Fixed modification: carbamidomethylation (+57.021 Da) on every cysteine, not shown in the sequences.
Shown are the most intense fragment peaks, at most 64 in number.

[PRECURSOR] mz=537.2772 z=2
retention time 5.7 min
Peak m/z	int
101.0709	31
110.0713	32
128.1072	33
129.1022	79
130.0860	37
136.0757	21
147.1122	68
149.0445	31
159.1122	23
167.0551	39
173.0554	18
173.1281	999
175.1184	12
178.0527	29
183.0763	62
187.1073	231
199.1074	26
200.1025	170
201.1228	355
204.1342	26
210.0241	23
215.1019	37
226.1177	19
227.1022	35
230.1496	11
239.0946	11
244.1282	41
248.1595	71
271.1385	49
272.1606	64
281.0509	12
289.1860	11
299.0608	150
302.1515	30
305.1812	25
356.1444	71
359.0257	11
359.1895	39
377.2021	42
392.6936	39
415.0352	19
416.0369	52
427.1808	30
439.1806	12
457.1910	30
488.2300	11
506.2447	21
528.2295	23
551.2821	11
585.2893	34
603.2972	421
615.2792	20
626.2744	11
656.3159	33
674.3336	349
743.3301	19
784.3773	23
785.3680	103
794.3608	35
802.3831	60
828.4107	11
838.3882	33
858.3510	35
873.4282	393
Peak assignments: 147.11 y1; 248.16 y2; 377.20 y3; 506.24 y4; 603.30 y5; 302.15 y5^2; 674.33 y6; 873.43 y8; 201.12 b2; 272.16 b3; 129.10 y1-H2O; 130.09 y1-NH3; 230.15 y2-H2O; 359.19 y3-H2O; 488.23 y4-H2O; 585.29 y5-H2O; 784.38 y7-H2O; 785.37 y7-NH3; 392.69 y7-H2O^2; 551.28 b6-NH3; 173.13 a2; 199.11 int(PE-CO); 200.10 int(AQ); 227.10 int(PE); 271.14 int(AQA); 356.14 int(PEE); 427.18 int(APEE); 457.19 int(PEET); 101.07 Q immonium
Proposed sequence: SIAQAPEETK - almost certain, 99%
Modifications: none
Calculated monoisotopic mass: 1072.5401 Da
Precursor mass error: -0.2 ppm
Explained intensity: 74%
Cleavages seen: 8 of 9
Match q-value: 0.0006
Protein's organism: Dictyostelium discoideum
Precursor neutral mass: 1072.540 Da

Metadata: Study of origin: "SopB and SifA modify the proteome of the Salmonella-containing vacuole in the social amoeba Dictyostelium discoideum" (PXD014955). The study's record names Dictyostelium discoideum and Salmonella enterica subsp. enterica serovar Typhimurium str. 14028S. The sample: fraction: gel slice 1. Proteins were proteolysed with trypsin. MS/MS on Q Exactive, fragmentation by HCD.